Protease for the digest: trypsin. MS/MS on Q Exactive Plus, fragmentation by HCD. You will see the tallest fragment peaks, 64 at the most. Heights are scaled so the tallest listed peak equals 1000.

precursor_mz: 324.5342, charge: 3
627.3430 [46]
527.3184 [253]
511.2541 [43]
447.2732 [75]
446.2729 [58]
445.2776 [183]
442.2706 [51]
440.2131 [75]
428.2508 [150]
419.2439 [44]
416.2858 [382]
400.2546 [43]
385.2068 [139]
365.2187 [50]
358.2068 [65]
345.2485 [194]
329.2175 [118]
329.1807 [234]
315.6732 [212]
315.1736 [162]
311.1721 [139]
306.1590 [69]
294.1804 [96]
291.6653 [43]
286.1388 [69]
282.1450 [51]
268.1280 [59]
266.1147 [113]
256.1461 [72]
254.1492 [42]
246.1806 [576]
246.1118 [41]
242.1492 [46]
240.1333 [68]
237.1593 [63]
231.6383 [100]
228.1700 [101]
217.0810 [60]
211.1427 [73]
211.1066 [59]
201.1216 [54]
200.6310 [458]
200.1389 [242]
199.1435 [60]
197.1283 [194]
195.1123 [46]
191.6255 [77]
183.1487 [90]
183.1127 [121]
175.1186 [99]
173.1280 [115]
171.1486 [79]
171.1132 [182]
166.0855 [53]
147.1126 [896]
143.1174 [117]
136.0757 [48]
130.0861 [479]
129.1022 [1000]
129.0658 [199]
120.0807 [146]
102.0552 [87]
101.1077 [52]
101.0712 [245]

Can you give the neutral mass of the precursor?
It is 970.581 Da, since (m/z − 1.00728) × 3 gives that value.

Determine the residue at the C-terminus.
K (lysine).

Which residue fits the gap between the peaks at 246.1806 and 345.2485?
The interval measures 99.0679 and matches valine (V), residue mass 99.0684.

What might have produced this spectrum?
{"AKEVQAVVK": 0.99}

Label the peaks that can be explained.
  147.1126 y1
  246.1806 y2
  345.2485 y3
  173.1280 y3^2
  416.2858 y4
  200.1389 b2
  329.1807 b3
  428.2508 b4
  627.3430 b6
  129.1022 y1-H2O
  130.0861 y1-NH3
  228.1700 y2-H2O
  527.3184 y5-NH3
  183.1127 b2-NH3
  311.1721 b3-H2O
  400.2546 a4
  143.1174 int(AV-CO)
  171.1132 int(AV)
  171.1486 int(VV-CO)
  199.1435 int(VV)
  101.0712 Imm-Q
  101.1077 Imm-K
  102.0552 Imm-E

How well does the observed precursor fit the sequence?
Error -0.4 ppm vs. calculated m/z 324.5343.

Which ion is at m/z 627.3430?
It is b6 at m/z 627.3430: the first 6 residues (AKEVQA), charge 1+.

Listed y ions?
y1, y2, y3 and y4.

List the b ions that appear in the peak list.
b2, b3, b4 and b6.